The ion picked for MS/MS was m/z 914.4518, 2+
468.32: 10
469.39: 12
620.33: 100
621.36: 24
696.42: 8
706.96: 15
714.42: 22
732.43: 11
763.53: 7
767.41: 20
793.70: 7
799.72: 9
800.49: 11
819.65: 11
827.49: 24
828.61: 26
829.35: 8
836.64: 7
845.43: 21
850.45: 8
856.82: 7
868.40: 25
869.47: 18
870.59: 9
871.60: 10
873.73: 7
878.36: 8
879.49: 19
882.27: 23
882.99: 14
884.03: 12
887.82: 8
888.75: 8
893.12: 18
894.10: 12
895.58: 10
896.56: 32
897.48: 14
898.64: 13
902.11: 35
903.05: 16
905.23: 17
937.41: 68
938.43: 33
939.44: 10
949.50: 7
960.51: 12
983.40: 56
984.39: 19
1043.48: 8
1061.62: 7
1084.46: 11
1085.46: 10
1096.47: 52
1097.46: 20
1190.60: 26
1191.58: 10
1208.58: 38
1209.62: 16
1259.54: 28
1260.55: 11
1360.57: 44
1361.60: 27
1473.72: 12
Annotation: 620.33 [y5] | 767.41 [y6 +M[+15.9949]] | 868.40 [y7 +T] | 983.40 [y8 +D] | 1096.47 [y9 +L] | 1259.54 [y10 +Y] | 1360.57 [y11 +T] | 1473.72 [y12 +I] | 793.70 [y13^2+ +L] | 468.32 [b5] | 732.43 [b7 +TY] | 845.43 [b8 +L] | 960.51 [b9 +D] | 1061.62 [b10 +T] | 1208.58 [b11 +M[+15.9949]] | 714.42 [b7-H2O] | 827.49 [b8-H2O] | 1043.48 [b10-H2O] | 1190.60 [b11-H2O] | 621.36 [y5 isotope] | 984.39 [y8 isotope] | 1097.46 [y9 isotope] | 1191.58 [b11-H2O isotope] | 1209.62 [b11 isotope] | 1260.55 [y10 isotope] | 1361.60 [y11 isotope]
Top candidate: GPSLITYLDTM[+15.9949]PSFNR (near certain)
Modified residues: oxidation on M11; Error: +1.0 ppm; Explained intensity: 53%; Cleavages seen: 9 of 15; Measured neutral mass: 1826.889 Da

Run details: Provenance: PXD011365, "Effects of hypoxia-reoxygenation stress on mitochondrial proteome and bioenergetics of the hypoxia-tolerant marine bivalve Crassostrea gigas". The sample was taken from Magallana gigas. Sample details: material: gill mitochondria; extract: phosphoprotein-enriched mitochondrial proteins. The peptides come from proteins digested with trypsin. Low-resolution MS/MS; allow 0.5 m/z on fragment masses.